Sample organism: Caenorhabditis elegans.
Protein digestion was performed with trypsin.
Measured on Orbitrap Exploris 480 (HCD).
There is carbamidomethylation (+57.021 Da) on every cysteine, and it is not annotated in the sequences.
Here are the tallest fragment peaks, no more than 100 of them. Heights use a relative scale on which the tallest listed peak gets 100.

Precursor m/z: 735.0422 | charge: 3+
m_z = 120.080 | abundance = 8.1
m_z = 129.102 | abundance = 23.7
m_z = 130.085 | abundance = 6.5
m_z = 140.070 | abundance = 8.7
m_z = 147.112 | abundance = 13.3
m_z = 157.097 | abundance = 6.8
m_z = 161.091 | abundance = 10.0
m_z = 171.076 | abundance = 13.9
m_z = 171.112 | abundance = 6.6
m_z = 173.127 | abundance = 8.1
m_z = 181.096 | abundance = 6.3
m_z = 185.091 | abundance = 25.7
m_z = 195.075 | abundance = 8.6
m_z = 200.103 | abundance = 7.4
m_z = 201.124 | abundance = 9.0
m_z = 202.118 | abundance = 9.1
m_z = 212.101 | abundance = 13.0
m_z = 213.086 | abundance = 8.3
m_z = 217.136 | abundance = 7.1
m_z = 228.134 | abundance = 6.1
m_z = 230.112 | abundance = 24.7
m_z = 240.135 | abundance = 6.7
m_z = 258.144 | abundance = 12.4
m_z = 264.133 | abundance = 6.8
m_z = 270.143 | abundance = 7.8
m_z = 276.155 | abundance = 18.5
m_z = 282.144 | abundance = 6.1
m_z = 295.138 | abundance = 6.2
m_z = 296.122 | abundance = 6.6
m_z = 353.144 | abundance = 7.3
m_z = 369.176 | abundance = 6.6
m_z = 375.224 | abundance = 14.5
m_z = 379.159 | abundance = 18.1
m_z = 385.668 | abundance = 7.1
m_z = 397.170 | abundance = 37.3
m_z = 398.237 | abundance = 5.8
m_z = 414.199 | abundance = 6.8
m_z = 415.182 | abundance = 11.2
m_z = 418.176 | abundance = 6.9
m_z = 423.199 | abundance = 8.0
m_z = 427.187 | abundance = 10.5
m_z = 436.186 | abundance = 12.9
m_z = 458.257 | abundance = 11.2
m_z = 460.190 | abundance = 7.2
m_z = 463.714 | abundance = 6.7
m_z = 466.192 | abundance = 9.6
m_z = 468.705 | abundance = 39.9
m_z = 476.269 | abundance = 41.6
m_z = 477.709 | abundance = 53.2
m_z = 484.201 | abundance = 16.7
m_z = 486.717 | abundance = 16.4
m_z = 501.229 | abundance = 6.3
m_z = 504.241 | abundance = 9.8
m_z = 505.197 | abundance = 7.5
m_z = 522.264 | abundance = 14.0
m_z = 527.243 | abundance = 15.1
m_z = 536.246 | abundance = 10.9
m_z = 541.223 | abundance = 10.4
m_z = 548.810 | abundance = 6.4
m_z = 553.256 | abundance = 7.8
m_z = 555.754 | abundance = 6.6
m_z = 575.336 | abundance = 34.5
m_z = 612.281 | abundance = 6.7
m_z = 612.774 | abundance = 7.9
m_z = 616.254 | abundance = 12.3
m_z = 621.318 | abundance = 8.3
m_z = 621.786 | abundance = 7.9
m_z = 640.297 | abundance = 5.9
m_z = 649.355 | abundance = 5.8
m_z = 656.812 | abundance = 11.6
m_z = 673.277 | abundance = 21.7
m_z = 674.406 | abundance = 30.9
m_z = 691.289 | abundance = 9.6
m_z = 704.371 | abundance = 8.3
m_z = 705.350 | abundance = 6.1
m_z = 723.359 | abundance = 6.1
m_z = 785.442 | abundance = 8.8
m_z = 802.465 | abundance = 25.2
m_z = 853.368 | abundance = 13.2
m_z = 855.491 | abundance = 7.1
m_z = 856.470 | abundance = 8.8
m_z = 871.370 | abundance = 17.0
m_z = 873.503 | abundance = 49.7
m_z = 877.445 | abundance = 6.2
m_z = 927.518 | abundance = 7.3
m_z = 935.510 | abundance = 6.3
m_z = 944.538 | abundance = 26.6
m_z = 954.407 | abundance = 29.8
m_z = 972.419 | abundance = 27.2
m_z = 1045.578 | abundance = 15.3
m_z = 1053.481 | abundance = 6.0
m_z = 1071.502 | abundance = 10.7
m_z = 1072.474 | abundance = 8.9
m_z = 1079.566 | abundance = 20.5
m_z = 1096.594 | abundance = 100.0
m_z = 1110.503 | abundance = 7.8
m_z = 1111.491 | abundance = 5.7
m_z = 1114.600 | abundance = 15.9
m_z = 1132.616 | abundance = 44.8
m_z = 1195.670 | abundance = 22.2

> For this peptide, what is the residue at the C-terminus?
Lysine [K].

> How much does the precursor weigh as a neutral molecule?
2202.105 Da; that is (m/z − 1.00728) times 3.

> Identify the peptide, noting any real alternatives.
[Gln->pyro-Glu]-QTTTSNGPTTVSTAAQVVTVEK 0.99

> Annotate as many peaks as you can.
129.10: y1-18; 130.09: y1-17; 147.11: y1; 173.13: TV-28 internal; 185.09: a2; 195.08: b2-18; 200.10: AQ internal; 201.12: TV internal; 213.09: b2; 228.13: QV internal; 258.14: y2-18; 276.16: y2; 296.12: b3-18; 375.22: y3; 397.17: b4-18; 398.24: AQVV internal; 415.18: b4; 458.26: y4-18; 476.27: y4; 484.20: b5-18; 575.34: y5; 616.25: b6; 673.28: b7; 674.41: y6; 785.44: y7-17; 802.47: y7; 853.37: b9-18; 855.49: y8-18; 856.47: y8-17; 871.37: b9; 873.50: y8; 927.52: y9-17; 944.54: y9; 954.41: b10-18; 972.42: b10; 1045.58: y10; 1053.48: b11-18; 1071.50: b11; 1114.60: y11-18; 1132.62: y11

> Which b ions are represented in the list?
b2, b4, b6, b7, b9, b10 and b11.

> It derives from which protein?
Guanyl-specific ribonuclease pgl-3 (pgl-3, G5EBV6), residues 459 to 480.

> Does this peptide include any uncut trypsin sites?
The peptide contains none.